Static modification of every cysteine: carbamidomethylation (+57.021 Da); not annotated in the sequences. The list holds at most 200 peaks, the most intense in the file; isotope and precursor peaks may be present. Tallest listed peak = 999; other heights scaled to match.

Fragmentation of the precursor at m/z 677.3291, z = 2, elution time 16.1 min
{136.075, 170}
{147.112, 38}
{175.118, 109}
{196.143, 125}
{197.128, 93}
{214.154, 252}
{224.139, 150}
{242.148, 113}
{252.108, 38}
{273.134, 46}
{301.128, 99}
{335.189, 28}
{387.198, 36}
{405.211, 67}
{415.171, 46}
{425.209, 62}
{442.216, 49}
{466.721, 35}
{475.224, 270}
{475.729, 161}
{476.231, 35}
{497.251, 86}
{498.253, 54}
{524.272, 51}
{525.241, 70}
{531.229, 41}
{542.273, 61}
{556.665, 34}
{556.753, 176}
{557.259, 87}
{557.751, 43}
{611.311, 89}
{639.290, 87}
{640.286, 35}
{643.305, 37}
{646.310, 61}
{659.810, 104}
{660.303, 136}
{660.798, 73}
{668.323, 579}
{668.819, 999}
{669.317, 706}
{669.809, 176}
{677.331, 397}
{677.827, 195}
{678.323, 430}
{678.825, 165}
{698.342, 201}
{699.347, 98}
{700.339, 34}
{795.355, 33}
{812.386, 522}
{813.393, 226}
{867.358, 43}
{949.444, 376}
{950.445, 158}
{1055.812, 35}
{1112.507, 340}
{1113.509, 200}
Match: QLYHNSSVYSR, 0.99
Mods: none
Monoisotopic mass: 1352.6473 Da
Protein: DNA-directed RNA polymerases I and III subunit RPAC1 (rpac-40, Q9UAY9)
Protein positions: 181-191
Fragment annotation: 136.08 = immonium Y, 175.12 = y1+, 214.15 = a2+, 224.14 = b2-H2O+, 242.15 = b2+, 252.11 = internal-HN, 273.13 = internal-YH-CO, 301.13 = internal-YH, 387.20 = b3-H2O+, 405.21 = b3+, 415.17 = internal-YHN, 425.21 = y3+, 475.22 = y8++, 475.73 = y8++ 13C, 476.23 = y8++ 13C2, 524.27 = y4+, 525.24 = b4-NH3+, 542.27 = b4+, 556.75 = y9++, 557.26 = y9++ 13C, 611.31 = y5+, 639.29 = b5-NH3+, 668.32 = p-H2O++, 668.82 = p-NH3++, 669.32 = p-NH3++ 13C, 677.33 = p++, 677.83 = p++ 13C, 698.34 = y6+, 699.35 = y6+ 13C, 795.36 = y7-NH3+, 812.39 = y7+, 813.39 = y7+ 13C, 949.44 = y8+, 950.45 = y8+ 13C, 1112.51 = y9+, 1113.51 = y9+ 13C

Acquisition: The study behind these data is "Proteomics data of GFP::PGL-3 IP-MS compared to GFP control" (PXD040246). Source organism: Caenorhabditis elegans. Recorded for this sample: material: embryos; treatment: heat stress (26 °C); extract: GFP-Trap immunoprecipitation. The proteins underwent trypsin digestion. For these measurements the instrument was Orbitrap Exploris 480 and fragmentation was done by HCD.